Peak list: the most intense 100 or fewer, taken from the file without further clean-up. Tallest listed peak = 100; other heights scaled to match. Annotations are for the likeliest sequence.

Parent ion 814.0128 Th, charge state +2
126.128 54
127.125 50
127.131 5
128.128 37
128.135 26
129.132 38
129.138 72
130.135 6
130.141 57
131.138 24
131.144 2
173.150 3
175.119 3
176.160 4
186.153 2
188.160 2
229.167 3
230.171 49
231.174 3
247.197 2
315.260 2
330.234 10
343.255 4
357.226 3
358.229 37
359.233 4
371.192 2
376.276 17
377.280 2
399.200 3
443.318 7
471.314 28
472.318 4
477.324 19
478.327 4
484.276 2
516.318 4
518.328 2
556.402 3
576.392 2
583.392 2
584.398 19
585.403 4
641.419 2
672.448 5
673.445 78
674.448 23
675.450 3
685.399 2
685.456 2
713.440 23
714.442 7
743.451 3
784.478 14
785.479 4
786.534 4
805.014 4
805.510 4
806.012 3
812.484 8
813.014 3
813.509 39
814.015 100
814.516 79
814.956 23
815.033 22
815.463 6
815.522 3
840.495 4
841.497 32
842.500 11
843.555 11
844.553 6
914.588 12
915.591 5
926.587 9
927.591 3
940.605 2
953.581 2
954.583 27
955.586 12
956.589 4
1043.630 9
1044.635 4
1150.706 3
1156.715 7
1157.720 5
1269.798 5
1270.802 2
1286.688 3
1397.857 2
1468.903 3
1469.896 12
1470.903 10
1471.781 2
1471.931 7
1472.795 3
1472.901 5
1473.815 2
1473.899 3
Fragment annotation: tag reporter 126.128 | tag reporter 127.125 | tag reporter 127.131 | tag reporter 128.128 | tag reporter 128.135 | tag reporter 129.132 | tag reporter 129.138 | tag reporter 130.135 | tag reporter 130.141 | tag reporter 131.138 | tag reporter 131.144 | tag ion 230.171 | tag ion M+1 231.174 | a1 330.234 | b1 358.229 | b1 M+1 359.233 | internal-LEAG 371.192 | y1 376.276 | y1 M+1 377.280 | a2 443.318 | b2 471.314 | b2 M+1 472.318 | y2 477.324 | y2 M+1 478.327 | a3 556.402 | y3 576.392 | b3 584.398 | b3 M+1 585.403 | y4 673.445 | y4 M+1 674.448 | y4 M+2 675.450 | b4 713.440 | b4 M+1 714.442 | b5 784.478 | b5 M+1 785.479 | y5 786.534 | prec-H2O 2+ 805.014 | prec-H2O 2+ M+1 805.510 | prec-H2O 2+ M+2 806.012 | a6 813.509 | prec 2+ 814.015 | prec 2+ M+1 814.516 | b6 841.497 | b6 M+1 842.500 | y6 843.555 | y6 M+1 844.553 | y7 914.588 | y7 M+1 915.591 | a7 926.587 | a7 M+1 927.591 | b7 954.583 | b7 M+1 955.586 | b7 M+2 956.589 | y8 1043.630 | y8 M+1 1044.635 | b9 1150.706 | y9 1156.715 | y9 M+1 1157.720 | y10 1269.798 | y10 M+1 1270.802
Sequence: [+229.1629]-QLLEAGIPVTK[+229.1629] (prob. 99%)
PTMs: a TMT 6/10/11-plex tag on the N-terminus and a TMT 6/10/11-plex tag on K11 | Chemical formula: C69[13C]8H133N15[15N]2O20 | Precursor mass error: -0.7 ppm | Explained intensity: 86% | Cleavages seen: 10 of 10 | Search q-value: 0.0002 | Order not fixed by the main ion series: none

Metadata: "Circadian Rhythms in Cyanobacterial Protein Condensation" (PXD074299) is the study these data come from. The sample originates from Synechococcus elongatus PCC 7942 = FACHB-805. Conditions of this sample: strain: PCC 7942; time: dusk; extract: insoluble pellet fraction. Proteolytic enzyme: trypsin. The instrument in this experiment was Orbitrap Fusion Lumos; ions were fragmented by HCD.